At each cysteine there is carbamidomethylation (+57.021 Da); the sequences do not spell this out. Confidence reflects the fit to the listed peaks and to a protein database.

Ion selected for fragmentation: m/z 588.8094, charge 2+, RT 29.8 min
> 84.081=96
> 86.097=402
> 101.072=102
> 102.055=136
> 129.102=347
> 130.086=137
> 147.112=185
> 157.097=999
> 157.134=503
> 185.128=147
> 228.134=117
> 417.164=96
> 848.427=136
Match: VGATSTDEAVVK (prob. 0.90)
Modifications: none | Monoisotopic mass: 1175.6034 Da | Error: +0.7 ppm | Bond coverage: 4 of 11 | Residues whose order the peaks leave open: V1-G2, S5-V11
Matched peaks: imm K-NH3 = 84.081, imm E = 102.055, a2 = 129.102, y1-NH3 = 130.086, y1 = 147.112, b2 = 157.097, b3 = 228.134, internal TDEA = 417.164, y8 = 848.427

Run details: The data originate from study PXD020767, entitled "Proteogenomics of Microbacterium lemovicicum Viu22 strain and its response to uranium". The specimen is from Microbacterium sp. LEw-1055. Experimental condition: strain: Viu22. Cleaved with trypsin. The instrument in this experiment was Q Exactive HF.